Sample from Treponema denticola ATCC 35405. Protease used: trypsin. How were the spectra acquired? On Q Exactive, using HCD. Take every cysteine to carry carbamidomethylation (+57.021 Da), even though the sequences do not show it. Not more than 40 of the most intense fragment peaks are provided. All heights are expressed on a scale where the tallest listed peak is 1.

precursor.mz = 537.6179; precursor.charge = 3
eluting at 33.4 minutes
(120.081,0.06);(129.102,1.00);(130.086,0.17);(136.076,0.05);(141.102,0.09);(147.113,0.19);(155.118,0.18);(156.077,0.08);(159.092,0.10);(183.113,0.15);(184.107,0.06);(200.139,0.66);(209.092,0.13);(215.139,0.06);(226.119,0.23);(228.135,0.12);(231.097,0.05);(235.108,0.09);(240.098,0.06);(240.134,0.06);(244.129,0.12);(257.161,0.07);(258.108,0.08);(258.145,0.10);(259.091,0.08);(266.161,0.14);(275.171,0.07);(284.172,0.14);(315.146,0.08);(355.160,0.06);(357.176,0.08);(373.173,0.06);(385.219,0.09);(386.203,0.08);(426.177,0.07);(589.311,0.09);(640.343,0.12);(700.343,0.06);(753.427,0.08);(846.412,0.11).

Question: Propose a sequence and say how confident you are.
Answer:
1) DKEEIDKINELHK	99%

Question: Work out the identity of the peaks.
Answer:
ion	m/z
y1-H2O	129.102
y1-NH3	130.086
y1	147.113
b2-H2O	226.119
b2	244.129
y2-H2O	266.161
y2	284.172
b3-H2O	355.160
int(INE)	357.176
b3	373.173
y5	640.343
y6	753.427

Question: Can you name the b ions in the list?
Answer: b2 and b3.